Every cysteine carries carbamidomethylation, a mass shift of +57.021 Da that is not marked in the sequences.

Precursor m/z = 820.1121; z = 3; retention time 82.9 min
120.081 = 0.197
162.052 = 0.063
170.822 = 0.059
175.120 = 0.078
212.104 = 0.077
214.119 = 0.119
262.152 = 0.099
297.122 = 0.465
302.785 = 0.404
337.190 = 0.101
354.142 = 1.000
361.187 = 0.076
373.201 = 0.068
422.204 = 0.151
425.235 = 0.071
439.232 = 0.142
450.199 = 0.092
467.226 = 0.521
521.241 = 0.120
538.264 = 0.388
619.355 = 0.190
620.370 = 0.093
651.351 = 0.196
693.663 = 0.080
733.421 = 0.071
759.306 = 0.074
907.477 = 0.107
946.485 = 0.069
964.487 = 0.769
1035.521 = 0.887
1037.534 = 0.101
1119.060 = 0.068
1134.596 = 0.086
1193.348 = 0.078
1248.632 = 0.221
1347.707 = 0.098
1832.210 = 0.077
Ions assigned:
- 175.120: y1
- 262.152: y2
- 619.355: y5
- 964.487: y9
- 1035.521: y10
- 1134.596: y11
- 1248.632: y12
- 1347.707: y13
- 297.122: b3
- 354.142: b4
- 467.226: b5
- 538.264: b6
- 651.351: b7
- 946.485: y9-18
- 450.199: b5-17
- 521.241: b6-17
- 439.232: a5
- 212.104: int PN
- 214.119: int VN
- 361.187: int FVN
- 120.081: imm(F)
Top hit: [Formyl]-GPNGLAILSLFVNVAGSSNPFLSR - fairly confident, 90%
Modifications: formylation on the N-terminus
Chemical formula: C111H176N30O33
Share of listed intensity explained: 78%
Bond coverage: 13 of 23
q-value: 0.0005
Measured neutral mass: 2457.314 Da

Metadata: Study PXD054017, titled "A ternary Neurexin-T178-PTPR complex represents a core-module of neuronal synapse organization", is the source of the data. The study covers Mus musculus and Rattus norvegicus. Proteins were subjected to digestion with trypsin. Fragmented using HCD.